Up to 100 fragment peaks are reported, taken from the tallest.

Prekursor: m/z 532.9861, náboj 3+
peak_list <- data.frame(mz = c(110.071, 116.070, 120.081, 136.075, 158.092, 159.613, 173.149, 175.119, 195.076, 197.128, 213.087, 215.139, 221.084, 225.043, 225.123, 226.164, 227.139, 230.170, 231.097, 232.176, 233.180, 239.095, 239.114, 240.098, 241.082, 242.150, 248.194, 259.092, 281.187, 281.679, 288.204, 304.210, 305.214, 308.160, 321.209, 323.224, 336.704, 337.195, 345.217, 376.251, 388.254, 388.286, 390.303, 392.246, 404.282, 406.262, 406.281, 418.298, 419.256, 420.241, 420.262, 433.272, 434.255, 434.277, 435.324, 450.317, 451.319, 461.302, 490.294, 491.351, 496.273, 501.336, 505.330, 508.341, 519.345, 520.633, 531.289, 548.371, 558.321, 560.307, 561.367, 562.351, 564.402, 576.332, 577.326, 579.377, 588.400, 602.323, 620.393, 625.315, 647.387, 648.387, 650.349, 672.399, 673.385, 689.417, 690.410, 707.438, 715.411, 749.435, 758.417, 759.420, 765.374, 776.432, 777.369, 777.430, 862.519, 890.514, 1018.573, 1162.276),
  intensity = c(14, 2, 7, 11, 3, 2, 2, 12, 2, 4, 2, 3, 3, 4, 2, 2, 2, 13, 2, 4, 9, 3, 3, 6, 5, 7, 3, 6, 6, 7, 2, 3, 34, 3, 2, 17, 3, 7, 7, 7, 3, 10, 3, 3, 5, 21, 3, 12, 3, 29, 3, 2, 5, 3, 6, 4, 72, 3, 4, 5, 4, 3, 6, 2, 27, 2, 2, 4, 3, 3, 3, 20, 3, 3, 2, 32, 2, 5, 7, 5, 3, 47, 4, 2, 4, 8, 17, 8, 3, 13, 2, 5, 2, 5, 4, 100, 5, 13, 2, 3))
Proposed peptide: [TMTpro]-TIEELQQK[TMTpro]
Reliability: 99%
PTMs: a TMTpro tag on the N-terminus and a TMTpro tag on K8; Formula: C58[13C]14H123N13[15N]4O22; Error: -0.9 ppm; Explained intensity: 56%; Order taken from the database: none
Ions assigned:
451.319 y1
226.164 y1(2+)
579.377 y2
707.438 y3
406.262 b1
519.345 b2
648.387 b3
777.430 b4
890.514 b5
1018.573 b6
561.367 y2-H2O
562.351 y2-NH3
281.679 y2-NH3(2+)
690.410 y3-NH3
531.289 y6-NH3(2+)
501.336 b2-H2O
759.420 b4-H2O
491.351 a2
620.393 a3
749.435 a4
862.519 a5
231.097 internal EE-CO
241.082 internal EE-H2O
242.150 internal LQ
259.092 internal EE
305.214 intact tag

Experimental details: Species: Homo sapiens. Enzyme: trypsin. Instrument: Orbitrap Exploris 480, HCD.